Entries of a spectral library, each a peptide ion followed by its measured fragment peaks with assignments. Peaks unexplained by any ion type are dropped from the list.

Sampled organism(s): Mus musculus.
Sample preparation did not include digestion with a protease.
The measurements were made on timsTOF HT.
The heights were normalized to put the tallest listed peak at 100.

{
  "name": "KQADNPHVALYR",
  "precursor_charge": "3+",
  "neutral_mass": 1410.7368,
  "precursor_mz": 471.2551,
  "mz": [379.721,396.192,428.247,464.189,465.575,522.303,578.301,621.375,633.326,633.815,642.328,758.441,791.385,855.491],
  "rel": [11,10,30,11,35,38,45,100,20,15,19,16,9,36],
  "ion": ["y6^2","b7^2","y7^2","internal DNPH","precursor-NH3^3","y4","y10^2","y5","y11-H2O^2","y11-NH3^2","y11^2","y6","b7","y7"]
}
Posterior probability: 99%

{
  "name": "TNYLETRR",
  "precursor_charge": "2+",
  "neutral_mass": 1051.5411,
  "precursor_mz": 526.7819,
  "mz": [216.101,344.181,361.153,379.163,415.243,419.236,432.268,467.748,476.255,517.776,518.269,544.285,657.368,674.395,820.433,837.448,878.437],
  "rel": [14,8,9,37,17,29,14,10,21,21,49,100,38,16,50,26,10],
  "ion": ["b2","internal LET","b3-H2O","b3","y3-NH3","y6^2","y3","y7-NH3^2","y7^2","precursor-H2O^2","precursor-NH3^2","y4-NH3","y5-NH3","y5","y6-NH3","y6","b7"]
}
Posterior probability: 99%

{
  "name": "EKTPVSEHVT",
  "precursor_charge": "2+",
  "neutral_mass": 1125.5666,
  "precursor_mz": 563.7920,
  "mz": [240.134,258.146,341.180,354.142,359.193,435.227,445.723,454.725,495.256,504.264,554.786,555.277,555.314,572.273,750.382,768.391,851.420,869.439,891.423,908.457],
  "rel": [6,5,17,14,29,5,19,8,10,15,40,25,5,8,6,100,9,43,5,7],
  "ion": ["b2-H2O","b2","b3-H2O","internal SEH","b3","y8^2","b8-H2O^2","b8^2","b9-H2O^2","b9^2","precursor-H2O^2","precursor-NH3^2","b5","y5","y7-H2O","y7","y8-H2O","y8","b8-NH3","b8"]
}
Posterior probability: 99%

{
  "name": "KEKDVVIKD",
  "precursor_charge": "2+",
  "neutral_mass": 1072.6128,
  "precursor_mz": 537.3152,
  "mz": [314.173,375.222,386.236,400.235,408.743,470.799,501.269,528.798,555.346,600.336,671.405,688.384,699.402,784.495,794.475,795.463,812.488,816.484,945.524,946.522],
  "rel": [6,23,6,6,6,34,8,43,11,27,7,6,56,7,10,8,100,19,11,12],
  "ion": ["internal DVV","y3","b3","y7-NH3^2","y7^2","b8^2","b4","precursor-NH3^2","y5-H2O","b5","a6","y6","b6","a7","b7-H2O","b7-NH3","b7","y7","y8","y8 13C"]
}
Posterior probability: 99%